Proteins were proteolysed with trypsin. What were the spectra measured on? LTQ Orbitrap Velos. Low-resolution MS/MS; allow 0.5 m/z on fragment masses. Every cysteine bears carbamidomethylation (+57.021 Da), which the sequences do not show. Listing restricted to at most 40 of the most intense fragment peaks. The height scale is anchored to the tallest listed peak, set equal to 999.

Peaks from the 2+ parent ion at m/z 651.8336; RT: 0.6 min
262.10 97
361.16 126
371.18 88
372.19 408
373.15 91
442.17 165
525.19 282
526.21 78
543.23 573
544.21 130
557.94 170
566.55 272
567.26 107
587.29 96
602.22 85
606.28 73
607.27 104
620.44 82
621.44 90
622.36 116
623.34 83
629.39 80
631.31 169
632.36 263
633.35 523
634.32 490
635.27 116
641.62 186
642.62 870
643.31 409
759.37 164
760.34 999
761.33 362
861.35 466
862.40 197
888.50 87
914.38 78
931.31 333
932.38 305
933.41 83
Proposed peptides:
- AVAEATPYQPAGK | 0.90
Modified residues: none | Calculated mass: 1301.6616 Da | Mass error: -6.8 ppm | Share of listed intensity explained: 53% | Backbone bonds with an ion: 4 of 12 | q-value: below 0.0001 | Precursor neutral mass: 1301.653 Da
Ion assignments: b4 371.18; y4 372.19; y4 isotope 373.15; b5 442.17; b6-H2O 525.19; b6 543.23; b6 isotope 544.21; b7-H2O 622.36; precursor-H2O²⁺ 642.62; y7 760.34; y7 isotope 761.33; y8 861.35; y8 isotope 862.40; b9 931.31